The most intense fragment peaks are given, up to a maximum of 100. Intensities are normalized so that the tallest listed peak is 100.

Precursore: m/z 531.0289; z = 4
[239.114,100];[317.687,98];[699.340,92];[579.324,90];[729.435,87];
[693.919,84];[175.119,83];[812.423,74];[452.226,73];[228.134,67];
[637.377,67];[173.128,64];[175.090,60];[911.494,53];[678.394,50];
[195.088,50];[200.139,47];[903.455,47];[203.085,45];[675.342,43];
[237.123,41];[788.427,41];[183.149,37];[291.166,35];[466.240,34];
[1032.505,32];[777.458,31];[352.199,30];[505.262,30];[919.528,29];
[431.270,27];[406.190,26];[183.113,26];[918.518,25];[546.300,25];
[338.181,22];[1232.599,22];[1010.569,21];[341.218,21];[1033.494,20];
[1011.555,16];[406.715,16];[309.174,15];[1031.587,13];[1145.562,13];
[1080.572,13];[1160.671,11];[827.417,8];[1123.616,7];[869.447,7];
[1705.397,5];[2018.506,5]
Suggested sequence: SLHNPIVQSLEDLEDQKR (99%)
PTMs: none
Elemental formula: C90H149N27O32
Theoretical neutral mass: 2120.0862 Da
Mass error: +0.1 ppm
Intensity explained: 26%
Cleavages seen: 11 of 17
Source protein: Kazrin (Kazn, Q69ZS8)
Neutral mass: 2120.086 Da
Assignments:
a2 173.128
y1 175.119
b2-H2O 183.113
b3 338.181
int IVQ 341.218
y3 431.270
b4 452.226
y4 546.300
y5 675.342
y6 788.427
y7 903.455
y8 1032.505
y9 1145.562
y10 1232.599

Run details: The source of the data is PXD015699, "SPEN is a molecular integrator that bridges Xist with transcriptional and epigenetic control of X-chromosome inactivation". Source species: Mus musculus. Experimental condition: material: nuclear extract; extract: GFP-trap immunoprecipitate. For digestion, trypsin was used. Fragmentation by HCD; spectra measured on Q Exactive HF-X.